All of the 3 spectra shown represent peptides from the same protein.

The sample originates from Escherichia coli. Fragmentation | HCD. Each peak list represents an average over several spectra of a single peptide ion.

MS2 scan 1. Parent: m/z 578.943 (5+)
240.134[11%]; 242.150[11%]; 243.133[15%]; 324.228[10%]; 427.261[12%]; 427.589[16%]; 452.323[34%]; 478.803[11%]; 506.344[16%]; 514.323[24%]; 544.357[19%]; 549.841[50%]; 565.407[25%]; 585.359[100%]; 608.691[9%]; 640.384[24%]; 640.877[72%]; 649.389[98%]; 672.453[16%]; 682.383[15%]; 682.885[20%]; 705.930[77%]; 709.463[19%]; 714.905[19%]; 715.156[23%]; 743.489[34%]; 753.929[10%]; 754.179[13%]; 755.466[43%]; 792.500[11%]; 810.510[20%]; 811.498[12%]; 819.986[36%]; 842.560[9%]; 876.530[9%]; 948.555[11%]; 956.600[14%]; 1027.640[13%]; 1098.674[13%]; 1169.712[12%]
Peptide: KPLIISGTNAGSLEVIQAAANVAKALKGR, probability 0.99
Identified fragments:
y5 544.357
y6 672.453
y7 743.489
y8 842.560
y9 956.600
y9++ 478.803
y10 1027.640
y10++ 514.323
y11 1098.674
y11++ 549.841
y12 1169.712
y12++ 585.359
y13++ 649.389
y14++ 705.930
y15++ 755.466
y16++ 819.986
y17++ 876.530
y19++ 948.555
b4 452.323
b5 565.407
b7 709.463
b8 810.510
y13-NH3++ 640.877
b8-H2O 792.500
b14-H2O++ 682.383
int. IQ 242.150
int. LE 243.133
int. PLI 324.228
b14-H2O++ isotope 682.885

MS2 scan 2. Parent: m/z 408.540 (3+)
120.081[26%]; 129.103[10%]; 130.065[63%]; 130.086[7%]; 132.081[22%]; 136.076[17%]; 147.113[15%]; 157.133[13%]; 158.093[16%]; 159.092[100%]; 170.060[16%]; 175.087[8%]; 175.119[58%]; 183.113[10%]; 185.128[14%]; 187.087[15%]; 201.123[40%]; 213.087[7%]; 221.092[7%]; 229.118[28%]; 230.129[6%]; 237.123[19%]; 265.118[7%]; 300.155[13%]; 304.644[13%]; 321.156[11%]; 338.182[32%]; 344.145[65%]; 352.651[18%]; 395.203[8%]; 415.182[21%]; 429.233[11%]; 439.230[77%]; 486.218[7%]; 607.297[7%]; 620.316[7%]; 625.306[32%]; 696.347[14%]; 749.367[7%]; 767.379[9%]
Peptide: LDDIAAWTYR, probability 0.99
Identified fragments:
y1 175.119
y2 338.182
y3 439.230
y4 625.306
y5 696.347
y6 767.379
b2 229.118
b3 344.145
y1-NH3 158.093
y2-NH3 321.156
y4-H2O 607.297
y4-NH3++ 304.644
y6-H2O 749.367
a2 201.123
int. IA-CO 157.133
int. IA 185.128
int. TY-CO 237.123
int. TY 265.118
int. DIA 300.155
int. DDIA 415.182
imm Y 136.076
imm W 159.092

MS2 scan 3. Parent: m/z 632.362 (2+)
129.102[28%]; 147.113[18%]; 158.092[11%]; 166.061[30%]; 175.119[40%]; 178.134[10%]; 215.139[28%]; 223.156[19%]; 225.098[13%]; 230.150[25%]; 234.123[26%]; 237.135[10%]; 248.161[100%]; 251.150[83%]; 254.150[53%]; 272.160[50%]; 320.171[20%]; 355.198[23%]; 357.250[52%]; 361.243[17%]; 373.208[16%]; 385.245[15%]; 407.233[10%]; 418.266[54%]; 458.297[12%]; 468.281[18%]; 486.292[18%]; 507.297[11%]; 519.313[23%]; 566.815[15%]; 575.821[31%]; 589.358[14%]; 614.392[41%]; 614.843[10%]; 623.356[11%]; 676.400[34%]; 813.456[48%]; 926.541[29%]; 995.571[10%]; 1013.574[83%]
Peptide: LHSLHSTLLSR, probability 0.99
Identified fragments:
y1 175.119
y6 676.400
y7 813.456
y7++ 407.233
y8 926.541
y9 1013.574
y10++ 575.821
b2 251.150
y1-NH3 158.092
y9-H2O 995.571
y10-H2O++ 566.815
b3-H2O 320.171
a2 223.156
prec-H2O++ 623.356
int. TL 215.139
int. HS 225.098

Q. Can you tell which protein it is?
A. NADH-quinone oxidoreductase subunit G (nuoG, P33602).

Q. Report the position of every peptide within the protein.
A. LDDIAAWTYR (439-448), KPLIISGTNAGSLEVIQAAANVAKALKGR (495-523), LHSLHSTLLSR (652-662).

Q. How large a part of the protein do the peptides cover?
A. 50 of 908 residues (6%).